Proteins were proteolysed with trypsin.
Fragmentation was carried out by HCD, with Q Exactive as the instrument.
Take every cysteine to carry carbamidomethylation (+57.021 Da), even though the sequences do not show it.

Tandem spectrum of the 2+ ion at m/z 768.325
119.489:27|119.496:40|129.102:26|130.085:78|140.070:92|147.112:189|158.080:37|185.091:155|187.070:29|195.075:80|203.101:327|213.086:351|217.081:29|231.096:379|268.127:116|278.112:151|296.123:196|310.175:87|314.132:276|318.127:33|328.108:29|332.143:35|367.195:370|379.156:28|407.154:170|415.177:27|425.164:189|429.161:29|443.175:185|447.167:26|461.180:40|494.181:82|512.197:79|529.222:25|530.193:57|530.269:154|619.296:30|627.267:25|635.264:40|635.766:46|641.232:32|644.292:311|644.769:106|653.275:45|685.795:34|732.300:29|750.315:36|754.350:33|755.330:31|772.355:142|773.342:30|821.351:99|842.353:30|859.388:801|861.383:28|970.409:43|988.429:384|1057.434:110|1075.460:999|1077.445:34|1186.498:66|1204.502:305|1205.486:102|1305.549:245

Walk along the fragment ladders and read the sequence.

At charge 2+, a precursor m/z of 768.325 gives a neutral mass of 1534.635 Da.

With water plus a proton (19.018) as the starting point, the y ladder from the C-terminus reads:
y1 147.112: +128.094 = K
y2 310.175: +163.063 = Y
y3 367.195: +57.020 = G
y5 644.292: +277.097 = a gap that fits N + Y (order open)
y6 772.355: +128.063 = Q
y7 859.388: +87.033 = S
y8 988.429: +129.041 = E
y9 1075.460: +87.031 = S
y10 1204.502: +129.042 = E
y11 1305.549: +101.047 = T
Subtracting the last y ion from MH+: 230.09 = a gap that fits E + T, or M + V (order open)

The b series is read from the N-terminus and starts from a proton (1.007):
b2 231.096: +230.089 = a gap that fits E + T (order open)
b3 332.143: +101.047 = T
b4 461.180: +129.037 = E

From these steps alone: [230.089 Da]TESESQ[277.097 Da]GYK.

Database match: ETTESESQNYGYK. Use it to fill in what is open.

230.089 = ET (calculated 230.090)
277.097 = NY (calculated 277.106)
Calculated mass 1534.642 Da; observed 1534.635 Da.

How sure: 99%
What each peak is: y1 147.11, y2 310.18, y3 367.20, y5 644.29, y6 772.36, y7 859.39, y8 988.43, y9 1075.46, y10 1204.50, y11 1305.55, y11 2+ 653.28, b2 231.10, b3 332.14, b4 461.18, y1-H2O 129.10, y1-NH3 130.09, y5-NH3 627.27, y6-NH3 755.33, y7-NH3 842.35, y8-H2O 970.41, y9-H2O 2+ 529.22, y10-H2O 1186.50, y11-NH3 2+ 644.77, b2-H2O 213.09, b3-H2O 314.13, b4-H2O 443.18, a2 203.10, int ES 217.08, int NY 278.11, int TES 318.13, int TESE 447.17